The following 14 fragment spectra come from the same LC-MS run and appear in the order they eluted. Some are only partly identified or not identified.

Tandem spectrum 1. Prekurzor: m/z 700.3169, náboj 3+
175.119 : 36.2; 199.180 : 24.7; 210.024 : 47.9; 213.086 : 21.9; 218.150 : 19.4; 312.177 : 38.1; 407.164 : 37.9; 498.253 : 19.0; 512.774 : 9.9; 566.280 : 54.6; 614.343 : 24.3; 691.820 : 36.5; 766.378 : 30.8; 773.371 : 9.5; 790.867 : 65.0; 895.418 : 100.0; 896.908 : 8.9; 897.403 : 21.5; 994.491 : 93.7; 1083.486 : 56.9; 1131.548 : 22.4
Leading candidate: AAYPDPTALDPESHYHDAK at M+1
Match confidence: fairly high
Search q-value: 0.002; From protein: EVE domain-containing protein (PP_5205, Q88CH6)
Matched peaks:
175.119 : 36.2 "none"; 199.180 : 24.7 "none"; 210.024 : 47.9 "none"; 213.086 : 21.9 "none"; 218.150 : 19.4 "y(2)"; 312.177 : 38.1 "none"; 407.164 : 37.9 "none"; 498.253 : 19.0 "PTALD internal"; 512.774 : 9.9 "none"; 566.280 : 54.6 "none"; 614.343 : 24.3 "none"; 691.820 : 36.5 "y(12)^2"; 766.378 : 30.8 "none"; 773.371 : 9.5 "none"; 790.867 : 65.0 "y(14)^2"; 895.418 : 100.0 "none"; 896.908 : 8.9 "y(16)^2"; 897.403 : 21.5 "y(16)^2 13C"; 994.491 : 93.7 "none"; 1083.486 : 56.9 "y(9)"; 1131.548 : 22.4 "none"

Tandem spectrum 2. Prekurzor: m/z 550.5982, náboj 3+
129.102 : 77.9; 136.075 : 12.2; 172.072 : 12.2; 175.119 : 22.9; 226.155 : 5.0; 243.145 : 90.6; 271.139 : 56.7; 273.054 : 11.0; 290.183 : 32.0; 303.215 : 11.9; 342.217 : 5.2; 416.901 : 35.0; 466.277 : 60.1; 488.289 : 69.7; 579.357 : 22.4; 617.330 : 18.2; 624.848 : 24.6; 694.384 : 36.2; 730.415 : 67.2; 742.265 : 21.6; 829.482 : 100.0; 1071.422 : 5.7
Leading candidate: C[Pyro-carbamidomethyl]EEPKDLTDLYKR
Match confidence: medium
Matched peaks:
129.102 : 77.9 "none"; 136.075 : 12.2 "imm(Y)"; 172.072 : 12.2 "none"; 175.119 : 22.9 "y(1)"; 226.155 : 5.0 "none"; 243.145 : 90.6 "none"; 271.139 : 56.7 "none"; 273.054 : 11.0 "b(2)"; 290.183 : 32.0 "y(4)^2"; 303.215 : 11.9 "y(2)"; 342.217 : 5.2 "none"; 416.901 : 35.0 "y(10)^3"; 466.277 : 60.1 "y(3)"; 488.289 : 69.7 "none"; 579.357 : 22.4 "y(4)"; 617.330 : 18.2 "none"; 624.848 : 24.6 "y(10)^2"; 694.384 : 36.2 "y(5)"; 730.415 : 67.2 "none"; 742.265 : 21.6 "b(6)"; 829.482 : 100.0 "none"; 1071.422 : 5.7 "b(9)"

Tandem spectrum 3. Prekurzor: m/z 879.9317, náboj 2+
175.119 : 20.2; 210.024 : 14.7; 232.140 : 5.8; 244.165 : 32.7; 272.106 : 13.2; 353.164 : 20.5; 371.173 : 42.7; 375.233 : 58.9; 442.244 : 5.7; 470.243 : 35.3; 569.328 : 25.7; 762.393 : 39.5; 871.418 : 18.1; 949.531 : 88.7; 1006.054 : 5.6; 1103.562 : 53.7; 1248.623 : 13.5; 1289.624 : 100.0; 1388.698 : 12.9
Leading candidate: C[Pyro-carbamidomethyl]KVVGEGGNLGMTQLGR
Match confidence: low
Matched peaks:
175.119 : 20.2 "y(1)"; 210.024 : 14.7 "none"; 232.140 : 5.8 "y(2)"; 244.165 : 32.7 "none"; 272.106 : 13.2 "b(2)"; 353.164 : 20.5 "b(3)-18"; 371.173 : 42.7 "b(3)"; 375.233 : 58.9 "none"; 442.244 : 5.7 "a(4)"; 470.243 : 35.3 "b(4)"; 569.328 : 25.7 "none"; 762.393 : 39.5 "y(7)"; 871.418 : 18.1 "precursor-17^2"; 949.531 : 88.7 "none"; 1006.054 : 5.6 "none"; 1103.562 : 53.7 "y(11)"; 1248.623 : 13.5 "none"; 1289.624 : 100.0 "y(13)"; 1388.698 : 12.9 "y(14)"

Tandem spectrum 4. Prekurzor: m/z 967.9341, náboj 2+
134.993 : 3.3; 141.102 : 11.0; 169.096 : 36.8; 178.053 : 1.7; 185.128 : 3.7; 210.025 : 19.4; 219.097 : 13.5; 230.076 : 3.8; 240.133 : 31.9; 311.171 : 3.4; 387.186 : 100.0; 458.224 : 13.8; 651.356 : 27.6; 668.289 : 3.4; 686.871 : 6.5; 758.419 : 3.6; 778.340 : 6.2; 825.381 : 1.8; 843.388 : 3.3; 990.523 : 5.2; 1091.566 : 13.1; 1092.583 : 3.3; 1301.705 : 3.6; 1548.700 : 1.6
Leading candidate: NN[Deamidated]VAGGTEVYAEEAAAPAAE
Match confidence: low
Lower-ranked matches: N[Deamidated]NVAGGTEVYAEEAAAPAAE (very low)
These differ only in where the modification sits.
From protein: Small ribosomal subunit protein uS2 (rpsB, Q88MI0)
Matched peaks, assuming the first:
134.993 : 3.3 "none"; 141.102 : 11.0 "AP-28 internal"; 169.096 : 36.8 "AP internal"; 178.053 : 1.7 "none"; 185.128 : 3.7 "none"; 210.025 : 19.4 "none"; 219.097 : 13.5 "y(2)"; 230.076 : 3.8 "b(2)"; 240.133 : 31.9 "AAP internal"; 311.171 : 3.4 "AAAP internal"; 387.186 : 100.0 "y(4)"; 458.224 : 13.8 "y(5)"; 651.356 : 27.6 "none"; 668.289 : 3.4 "none"; 686.871 : 6.5 "none"; 758.419 : 3.6 "none"; 778.340 : 6.2 "none"; 825.381 : 1.8 "none"; 843.388 : 3.3 "b(9)"; 990.523 : 5.2 "none"; 1091.566 : 13.1 "none"; 1092.583 : 3.3 "none"; 1301.705 : 3.6 "none"; 1548.700 : 1.6 "none"

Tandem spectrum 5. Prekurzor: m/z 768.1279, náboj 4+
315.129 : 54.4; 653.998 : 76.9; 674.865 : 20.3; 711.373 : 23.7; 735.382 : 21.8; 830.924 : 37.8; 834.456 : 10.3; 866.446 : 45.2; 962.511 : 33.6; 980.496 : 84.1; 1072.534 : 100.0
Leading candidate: ADQVQAFYPSPMASATAMYHSGKNPLRK at M+3
Match confidence: low
Matched peaks:
315.129 : 54.4 "b(3)"; 653.998 : 76.9 "y(18)^3"; 674.865 : 20.3 "none"; 711.373 : 23.7 "none"; 735.382 : 21.8 "none"; 830.924 : 37.8 "y(15)^2"; 834.456 : 10.3 "none"; 866.446 : 45.2 "y(16)^2"; 962.511 : 33.6 "none"; 980.496 : 84.1 "y(18)^2"; 1072.534 : 100.0 "y(20)^2"

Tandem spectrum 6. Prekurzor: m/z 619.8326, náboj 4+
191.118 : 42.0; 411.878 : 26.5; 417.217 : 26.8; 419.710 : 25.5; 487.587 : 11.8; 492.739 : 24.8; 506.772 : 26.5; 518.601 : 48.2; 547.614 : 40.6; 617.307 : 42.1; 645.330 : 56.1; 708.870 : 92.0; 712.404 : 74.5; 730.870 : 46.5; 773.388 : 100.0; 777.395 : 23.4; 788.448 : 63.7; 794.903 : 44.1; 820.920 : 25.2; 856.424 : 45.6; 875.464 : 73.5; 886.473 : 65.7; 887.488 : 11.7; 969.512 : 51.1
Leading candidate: HTRLPVYHNDINQVEAILNTK at M+1
Match confidence: low
Matched peaks:
191.118 : 42.0 "none"; 411.878 : 26.5 "b(10)^3"; 417.217 : 26.8 "none"; 419.710 : 25.5 "none"; 487.587 : 11.8 "b(12)^3"; 492.739 : 24.8 "none"; 506.772 : 26.5 "none"; 518.601 : 48.2 "none"; 547.614 : 40.6 "none"; 617.307 : 42.1 "b(10)^2"; 645.330 : 56.1 "none"; 708.870 : 92.0 "none"; 712.404 : 74.5 "none"; 730.870 : 46.5 "b(12)^2"; 773.388 : 100.0 "none"; 777.395 : 23.4 "none"; 788.448 : 63.7 "y(7)"; 794.903 : 44.1 "b(13)^2"; 820.920 : 25.2 "none"; 856.424 : 45.6 "none"; 875.464 : 73.5 "none"; 886.473 : 65.7 "none"; 887.488 : 11.7 "none"; 969.512 : 51.1 "none"

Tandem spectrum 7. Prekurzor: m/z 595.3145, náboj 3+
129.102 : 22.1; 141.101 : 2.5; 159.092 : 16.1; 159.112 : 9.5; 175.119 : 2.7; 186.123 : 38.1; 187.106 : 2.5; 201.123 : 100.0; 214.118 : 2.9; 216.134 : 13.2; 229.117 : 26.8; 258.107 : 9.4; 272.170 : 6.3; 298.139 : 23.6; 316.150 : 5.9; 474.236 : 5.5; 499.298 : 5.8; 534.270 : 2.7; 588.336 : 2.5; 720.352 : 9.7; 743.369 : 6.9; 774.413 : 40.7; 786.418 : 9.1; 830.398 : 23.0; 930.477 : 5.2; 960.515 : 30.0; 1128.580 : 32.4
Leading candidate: GAEVVLVADVSDEVQPR at M+1
Match confidence: fairly high
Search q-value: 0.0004; From protein: Uncharacterized protein (PP_5467, A0A140FW16)
Matched peaks:
129.102 : 22.1 "none"; 141.101 : 2.5 "none"; 159.092 : 16.1 "none"; 159.112 : 9.5 "none"; 175.119 : 2.7 "y(1)"; 186.123 : 38.1 "none"; 187.106 : 2.5 "none"; 201.123 : 100.0 "none"; 214.118 : 2.9 "none"; 216.134 : 13.2 "none"; 229.117 : 26.8 "none"; 258.107 : 9.4 "b(3)"; 272.170 : 6.3 "y(2)"; 298.139 : 23.6 "none"; 316.150 : 5.9 "none"; 474.236 : 5.5 "none"; 499.298 : 5.8 "y(4)"; 534.270 : 2.7 "none"; 588.336 : 2.5 "none"; 720.352 : 9.7 "none"; 743.369 : 6.9 "y(6)"; 774.413 : 40.7 "none"; 786.418 : 9.1 "none"; 830.398 : 23.0 "y(7)"; 930.477 : 5.2 "none"; 960.515 : 30.0 "none"; 1128.580 : 32.4 "none"

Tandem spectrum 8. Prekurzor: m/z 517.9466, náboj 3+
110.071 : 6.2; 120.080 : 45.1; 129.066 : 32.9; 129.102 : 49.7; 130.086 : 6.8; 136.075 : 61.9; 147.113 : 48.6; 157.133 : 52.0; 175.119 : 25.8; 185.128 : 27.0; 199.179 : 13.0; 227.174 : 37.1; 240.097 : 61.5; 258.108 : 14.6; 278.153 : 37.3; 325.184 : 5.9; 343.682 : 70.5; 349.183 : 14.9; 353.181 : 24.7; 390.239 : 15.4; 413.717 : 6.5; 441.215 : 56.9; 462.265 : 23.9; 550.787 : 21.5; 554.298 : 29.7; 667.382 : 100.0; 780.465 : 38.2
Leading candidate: EQIANNTILLYMK at M+1
Match confidence: high
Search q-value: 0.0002; From protein: Glutaredoxin (grxD, Q88NX2)
Matched peaks:
110.071 : 6.2 "none"; 120.080 : 45.1 "none"; 129.066 : 32.9 "none"; 129.102 : 49.7 "y(1)-18"; 130.086 : 6.8 "y(1)-17"; 136.075 : 61.9 "imm(Y)"; 147.113 : 48.6 "y(1)"; 157.133 : 52.0 "IA-28 internal"; 175.119 : 25.8 "none"; 185.128 : 27.0 "IA internal"; 199.179 : 13.0 "IL-28 internal"; 227.174 : 37.1 "IL internal"; 240.097 : 61.5 "b(2)-18"; 258.108 : 14.6 "b(2)"; 278.153 : 37.3 "y(2)"; 325.184 : 5.9 "none"; 343.682 : 70.5 "none"; 349.183 : 14.9 "none"; 353.181 : 24.7 "b(3)-18"; 390.239 : 15.4 "LLY internal"; 413.717 : 6.5 "none"; 441.215 : 56.9 "y(3)"; 462.265 : 23.9 "none"; 550.787 : 21.5 "none"; 554.298 : 29.7 "y(4)"; 667.382 : 100.0 "y(5)"; 780.465 : 38.2 "y(6)"

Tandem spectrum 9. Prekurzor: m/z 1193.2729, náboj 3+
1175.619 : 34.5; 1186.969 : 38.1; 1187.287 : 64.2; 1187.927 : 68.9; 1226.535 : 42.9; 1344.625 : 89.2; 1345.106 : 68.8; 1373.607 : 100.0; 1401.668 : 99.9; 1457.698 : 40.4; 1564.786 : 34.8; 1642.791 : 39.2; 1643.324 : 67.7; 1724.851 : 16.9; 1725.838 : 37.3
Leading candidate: KYGVTLLLSSQRPSEISETIFSQC[Carbamidomethyl]NNFVAMR at M+2
Match confidence: low
Matched peaks:
1175.619 : 34.5 "b(21)^2"; 1186.969 : 38.1 "none"; 1187.287 : 64.2 "none"; 1187.927 : 68.9 "none"; 1226.535 : 42.9 "y(10)"; 1344.625 : 89.2 "y(23)^2"; 1345.106 : 68.8 "none"; 1373.607 : 100.0 "y(11)"; 1401.668 : 99.9 "none"; 1457.698 : 40.4 "y(25)^2"; 1564.786 : 34.8 "y(27)^2"; 1642.791 : 39.2 "y(29)^2"; 1643.324 : 67.7 "none"; 1724.851 : 16.9 "none"; 1725.838 : 37.3 "none"

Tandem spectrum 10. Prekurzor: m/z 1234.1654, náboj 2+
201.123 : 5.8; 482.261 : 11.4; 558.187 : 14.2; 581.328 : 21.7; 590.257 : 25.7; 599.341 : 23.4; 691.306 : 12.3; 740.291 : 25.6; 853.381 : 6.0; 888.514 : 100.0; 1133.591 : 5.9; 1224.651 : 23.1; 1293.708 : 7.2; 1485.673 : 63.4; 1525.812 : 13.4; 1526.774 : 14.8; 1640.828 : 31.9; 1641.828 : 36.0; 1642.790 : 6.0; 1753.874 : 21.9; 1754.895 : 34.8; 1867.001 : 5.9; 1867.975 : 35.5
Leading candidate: SILEGVLLDTMYEIPSKKDVSK at M+2
Match confidence: fairly high
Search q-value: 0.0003; From protein: ATP-dependent Clp protease ATP-binding subunit ClpX (clpX, Q88KI9)
Matched peaks:
201.123 : 5.8 "b(2)"; 482.261 : 11.4 "b(5)-18"; 558.187 : 14.2 "none"; 581.328 : 21.7 "b(6)-18"; 590.257 : 25.7 "none"; 599.341 : 23.4 "b(6)"; 691.306 : 12.3 "none"; 740.291 : 25.6 "none"; 853.381 : 6.0 "none"; 888.514 : 100.0 "y(8)"; 1133.591 : 5.9 "none"; 1224.651 : 23.1 "precursor-17^2"; 1293.708 : 7.2 "y(11)"; 1485.673 : 63.4 "none"; 1525.812 : 13.4 "y(13)"; 1526.774 : 14.8 "none"; 1640.828 : 31.9 "y(14)"; 1641.828 : 36.0 "y(14) 13C"; 1642.790 : 6.0 "none"; 1753.874 : 21.9 "y(15)"; 1754.895 : 34.8 "none"; 1867.001 : 5.9 "y(16)"; 1867.975 : 35.5 "none"

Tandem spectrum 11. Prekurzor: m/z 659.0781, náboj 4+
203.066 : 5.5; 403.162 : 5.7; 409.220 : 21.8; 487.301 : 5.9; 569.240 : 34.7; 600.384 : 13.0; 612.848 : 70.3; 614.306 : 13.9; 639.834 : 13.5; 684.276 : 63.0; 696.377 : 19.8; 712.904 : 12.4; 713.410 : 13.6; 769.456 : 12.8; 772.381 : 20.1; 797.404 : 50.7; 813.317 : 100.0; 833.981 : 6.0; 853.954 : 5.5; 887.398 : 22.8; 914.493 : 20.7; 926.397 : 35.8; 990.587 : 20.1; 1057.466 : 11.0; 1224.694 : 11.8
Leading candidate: DSLTGLYNHTHILQLLEDC[Carbamidomethyl]SFR at M+1
Match confidence: fairly high
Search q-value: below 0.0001; From protein: diguanylate cyclase (PP_0563, Q88QD1)
Matched peaks:
203.066 : 5.5 "b(2)"; 403.162 : 5.7 "none"; 409.220 : 21.8 "y(3)"; 487.301 : 5.9 "none"; 569.240 : 34.7 "y(4)"; 600.384 : 13.0 "none"; 612.848 : 70.3 "none"; 614.306 : 13.9 "none"; 639.834 : 13.5 "none"; 684.276 : 63.0 "y(5)"; 696.377 : 19.8 "none"; 712.904 : 12.4 "none"; 713.410 : 13.6 "none"; 769.456 : 12.8 "none"; 772.381 : 20.1 "none"; 797.404 : 50.7 "b(14)^2"; 813.317 : 100.0 "y(6)"; 833.981 : 6.0 "none"; 853.954 : 5.5 "b(15)^2"; 887.398 : 22.8 "none"; 914.493 : 20.7 "none"; 926.397 : 35.8 "y(7)"; 990.587 : 20.1 "none"; 1057.466 : 11.0 "none"; 1224.694 : 11.8 "none"

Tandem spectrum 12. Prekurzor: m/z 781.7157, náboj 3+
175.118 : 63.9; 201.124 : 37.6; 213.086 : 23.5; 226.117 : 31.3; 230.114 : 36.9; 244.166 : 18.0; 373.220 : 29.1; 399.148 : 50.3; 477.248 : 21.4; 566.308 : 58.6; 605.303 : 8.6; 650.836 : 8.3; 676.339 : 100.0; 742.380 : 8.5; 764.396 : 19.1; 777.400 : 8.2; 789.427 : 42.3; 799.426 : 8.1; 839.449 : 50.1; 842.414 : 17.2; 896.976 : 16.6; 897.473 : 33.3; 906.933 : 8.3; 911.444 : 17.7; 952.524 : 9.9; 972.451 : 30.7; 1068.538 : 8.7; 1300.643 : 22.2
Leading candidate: TQYQFSLSSPDADLLAQWSGK at M+1
Match confidence: fairly high
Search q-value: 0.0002; From protein: Multidrug efflux transport system-membrane subunit (mdtB, A0A140FWF8)
Matched peaks:
175.118 : 63.9 "none"; 201.124 : 37.6 "none"; 213.086 : 23.5 "b(2)-17"; 226.117 : 31.3 "none"; 230.114 : 36.9 "b(2)"; 244.166 : 18.0 "none"; 373.220 : 29.1 "none"; 399.148 : 50.3 "PDAD internal"; 477.248 : 21.4 "y(4)"; 566.308 : 58.6 "none"; 605.303 : 8.6 "y(5)"; 650.836 : 8.3 "y(12)^2"; 676.339 : 100.0 "y(6)"; 742.380 : 8.5 "none"; 764.396 : 19.1 "none"; 777.400 : 8.2 "none"; 789.427 : 42.3 "y(7)"; 799.426 : 8.1 "none"; 839.449 : 50.1 "none"; 842.414 : 17.2 "none"; 896.976 : 16.6 "none"; 897.473 : 33.3 "none"; 906.933 : 8.3 "none"; 911.444 : 17.7 "y(17)^2"; 952.524 : 9.9 "none"; 972.451 : 30.7 "none"; 1068.538 : 8.7 "none"; 1300.643 : 22.2 "y(12)"

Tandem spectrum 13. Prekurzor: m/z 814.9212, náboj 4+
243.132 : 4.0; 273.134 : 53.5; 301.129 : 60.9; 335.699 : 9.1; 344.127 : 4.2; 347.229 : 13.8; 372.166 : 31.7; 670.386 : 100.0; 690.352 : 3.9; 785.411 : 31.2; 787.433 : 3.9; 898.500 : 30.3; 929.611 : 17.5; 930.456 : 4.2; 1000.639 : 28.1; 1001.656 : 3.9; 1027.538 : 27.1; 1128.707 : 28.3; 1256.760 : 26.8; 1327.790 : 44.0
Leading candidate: VSAPMDPSQRVDYLSILENLEIDPGQAVAK at M+1
Match confidence: low
Matched peaks:
243.132 : 4.0 "none"; 273.134 : 53.5 "none"; 301.129 : 60.9 "none"; 335.699 : 9.1 "y(7)^2"; 344.127 : 4.2 "PMD internal"; 347.229 : 13.8 "none"; 372.166 : 31.7 "none"; 670.386 : 100.0 "y(7)"; 690.352 : 3.9 "none"; 785.411 : 31.2 "y(8)"; 787.433 : 3.9 "none"; 898.500 : 30.3 "y(9)"; 929.611 : 17.5 "none"; 930.456 : 4.2 "none"; 1000.639 : 28.1 "none"; 1001.656 : 3.9 "none"; 1027.538 : 27.1 "y(10)"; 1128.707 : 28.3 "none"; 1256.760 : 26.8 "none"; 1327.790 : 44.0 "none"

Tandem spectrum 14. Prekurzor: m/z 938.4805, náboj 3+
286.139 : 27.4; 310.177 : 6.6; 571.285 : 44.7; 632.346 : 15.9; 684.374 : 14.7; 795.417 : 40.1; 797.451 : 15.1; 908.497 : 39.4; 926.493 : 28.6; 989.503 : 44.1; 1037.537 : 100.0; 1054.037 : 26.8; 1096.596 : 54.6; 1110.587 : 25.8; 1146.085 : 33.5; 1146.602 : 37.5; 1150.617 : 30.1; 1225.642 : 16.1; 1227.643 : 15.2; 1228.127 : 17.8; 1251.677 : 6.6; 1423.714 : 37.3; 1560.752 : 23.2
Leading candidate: RFISQYLELTGDYEGLELLNFYK at M+2
Match confidence: high
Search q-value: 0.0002; From protein: Aminoglycoside phosphotransferase domain-containing protein (PP_4684, Q88DY4)
Matched peaks:
286.139 : 27.4 "none"; 310.177 : 6.6 "y(2)"; 571.285 : 44.7 "y(4)"; 632.346 : 15.9 "b(5)"; 684.374 : 14.7 "y(5)"; 795.417 : 40.1 "b(6)"; 797.451 : 15.1 "y(6)"; 908.497 : 39.4 "b(7)"; 926.493 : 28.6 "y(7)"; 989.503 : 44.1 "none"; 1037.537 : 100.0 "b(8)"; 1054.037 : 26.8 "none"; 1096.596 : 54.6 "y(9)"; 1110.587 : 25.8 "none"; 1146.085 : 33.5 "none"; 1146.602 : 37.5 "none"; 1150.617 : 30.1 "b(9)"; 1225.642 : 16.1 "y(10)"; 1227.643 : 15.2 "none"; 1228.127 : 17.8 "none"; 1251.677 : 6.6 "b(10)"; 1423.714 : 37.3 "b(12)"; 1560.752 : 23.2 "y(13)"

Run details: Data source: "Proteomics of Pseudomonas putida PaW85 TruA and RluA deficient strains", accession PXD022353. Organism of origin: Pseudomonas putida KT2440. Recorded for this sample: strain: PaW85 (KT2440 isogenic); material: whole cells; genotype: rluA deletion; medium: M9 glucose + casamino acids; time: mid-log phase. enzyme=trypsin. The instrument used was LTQ Orbitrap XL.